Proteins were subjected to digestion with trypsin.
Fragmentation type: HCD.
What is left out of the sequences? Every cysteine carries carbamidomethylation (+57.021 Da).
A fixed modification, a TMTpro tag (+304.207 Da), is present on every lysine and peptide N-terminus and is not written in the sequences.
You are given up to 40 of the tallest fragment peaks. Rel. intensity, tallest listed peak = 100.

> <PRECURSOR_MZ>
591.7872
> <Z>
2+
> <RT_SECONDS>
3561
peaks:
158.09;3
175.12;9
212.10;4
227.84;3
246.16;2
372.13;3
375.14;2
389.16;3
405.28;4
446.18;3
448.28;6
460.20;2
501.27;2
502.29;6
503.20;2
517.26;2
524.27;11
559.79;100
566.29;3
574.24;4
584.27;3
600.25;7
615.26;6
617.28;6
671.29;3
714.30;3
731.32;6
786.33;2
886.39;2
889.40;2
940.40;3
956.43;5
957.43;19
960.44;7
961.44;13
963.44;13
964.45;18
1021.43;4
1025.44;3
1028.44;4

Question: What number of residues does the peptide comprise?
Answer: Its length is 7 residues.

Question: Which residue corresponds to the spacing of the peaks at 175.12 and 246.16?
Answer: The residue mass of alanine (A) is 71.04, which matches the gap of 71.04.

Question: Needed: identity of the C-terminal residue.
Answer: R = arginine.

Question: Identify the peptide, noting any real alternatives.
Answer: M(ox)NPNCAR
Reliability: 99%

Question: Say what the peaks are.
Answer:
ion	m/z
y1-NH3	158.09
y1	175.12
y2	246.16
y3-NH3	389.16
b2-CH4SO	502.29
y4-NH3	503.20
p-CH4SO^2	559.79
b2	566.29
y5-NH3	600.25
y5	617.28
y6-NH3	714.30
y6	731.32

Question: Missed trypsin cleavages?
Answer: There are none.

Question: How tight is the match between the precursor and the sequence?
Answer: The error is -0.6 ppm, given a calculated m/z of 591.7876.

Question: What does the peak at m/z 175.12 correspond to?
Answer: What appears at m/z 175.12 is y1, namely the last residue (R), charge 1+.